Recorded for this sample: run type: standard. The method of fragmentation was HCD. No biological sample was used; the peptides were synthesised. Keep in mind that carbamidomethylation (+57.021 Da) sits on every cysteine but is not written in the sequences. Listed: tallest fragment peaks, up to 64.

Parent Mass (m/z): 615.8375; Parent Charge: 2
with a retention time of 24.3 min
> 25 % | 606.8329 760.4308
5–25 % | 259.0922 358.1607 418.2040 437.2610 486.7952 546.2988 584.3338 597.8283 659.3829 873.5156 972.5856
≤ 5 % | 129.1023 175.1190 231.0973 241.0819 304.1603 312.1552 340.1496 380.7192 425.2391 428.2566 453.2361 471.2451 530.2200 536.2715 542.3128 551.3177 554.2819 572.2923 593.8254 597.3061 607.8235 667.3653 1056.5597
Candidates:
#1 EEVLTLKNER - 99%
Matched intensity: 92%
Bond coverage: 9 of 9
Order not shown by the fragments: none
Peak annotations:
  175.1190 y1 +R
  304.1603 y2 +E
  418.2040 y3 +N
  546.2988 y4 +K
  659.3829 y5 +L
  760.4308 y6 +T
  380.7192 y6^2
  873.5156 y7 +L
  437.2610 y7^2
  972.5856 y8 +V
  486.7952 y8^2
  551.3177 y9^2 +E
  259.0922 b2 +EE
  358.1607 b3 +V
  471.2451 b4 +L
  572.2923 b5 +T
  1056.5597 b9
  428.2566 y7-H2O^2
  542.3128 y9-H2O^2
  241.0819 b2-H2O
  340.1496 b3-H2O
  453.2361 b4-H2O
  554.2819 b5-H2O
  667.3653 b6-H2O
  231.0973 a2
  606.8329 prec-H2O^2